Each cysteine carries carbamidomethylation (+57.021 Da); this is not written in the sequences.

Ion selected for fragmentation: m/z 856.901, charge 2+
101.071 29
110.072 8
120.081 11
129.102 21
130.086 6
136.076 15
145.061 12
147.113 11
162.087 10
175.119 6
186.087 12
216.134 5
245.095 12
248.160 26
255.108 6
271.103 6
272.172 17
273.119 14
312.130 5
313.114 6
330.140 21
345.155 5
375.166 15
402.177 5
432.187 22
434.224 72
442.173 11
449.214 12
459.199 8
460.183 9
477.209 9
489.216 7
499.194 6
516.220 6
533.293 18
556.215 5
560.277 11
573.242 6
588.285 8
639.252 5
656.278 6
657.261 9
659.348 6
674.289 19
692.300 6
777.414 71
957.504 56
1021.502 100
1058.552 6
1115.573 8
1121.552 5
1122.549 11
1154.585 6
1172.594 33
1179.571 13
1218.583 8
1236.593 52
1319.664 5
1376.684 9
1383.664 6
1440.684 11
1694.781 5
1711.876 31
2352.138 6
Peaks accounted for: y1 +K 147.11 | y2 +T 248.16 | y4 +GE 434.22 | y5 +V 533.29 | y7 +PF 777.41 | y9 +PM[Oxidation] 1021.50 | y10 +T 1122.55 | y11 +G 1179.57 | y12 +G 1236.59 | y13 +F 1383.66 | y14 +G 1440.68 | b2 +SG 145.06 | b3 +Q 273.12 | b4 +G 330.14 | b5 +F 477.21 | b8 +GGT 692.30 | y1-H2O 129.10 | y1-NH3 130.09 | y9-CH4SO 957.50 | y10-CH4SO 1058.55 | y11-CH4SO 1115.57 | y12-CH4SO 1172.59 | y12-H2O 1218.58 | y13-CH4SO 1319.66 | y14-CH4SO 1376.68 | b3-H2O 255.11 | b4-H2O 312.13 | b4-NH3 313.11 | b5-H2O 459.20 | b5-NH3 460.18 | b6-H2O 516.22 | b7-H2O 573.24 | b8-H2O 674.29 | a5 449.21 | int GQ 186.09 | int PM[Oxidation] 245.10 | int PM[Oxidation]PF 489.22 | int PM[Oxidation]PFV 588.29 | imm(Q) 101.07 | imm(F) 120.08
Peptide: SGQGFGGTPM[Oxidation]PFVGETK
Match probability: 99%
Modifications: oxidation on M10
Calculated mass: 1711.7876 Da
Matched intensity: 77%
Bonds covered: 12 of 16
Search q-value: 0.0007
Order taken from the database: S1-G2, P9-M10, P11-F12, G14-E15

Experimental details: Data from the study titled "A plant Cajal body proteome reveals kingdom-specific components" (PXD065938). Organism of origin: Nicotiana benthamiana. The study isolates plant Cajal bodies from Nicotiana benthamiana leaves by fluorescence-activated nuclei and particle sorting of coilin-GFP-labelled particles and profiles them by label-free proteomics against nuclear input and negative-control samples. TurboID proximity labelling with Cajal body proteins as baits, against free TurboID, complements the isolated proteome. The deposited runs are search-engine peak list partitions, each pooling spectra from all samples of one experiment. The sample: material: leaf; extract: streptavidin-enriched biotinylated proteins; treatment: biotin labelling; method: Q Exactive HF, top7; pooled peak list. The protease used was trypsin. Where isotope peaks gave a fragment's charge, it was converted to its singly charged m/z.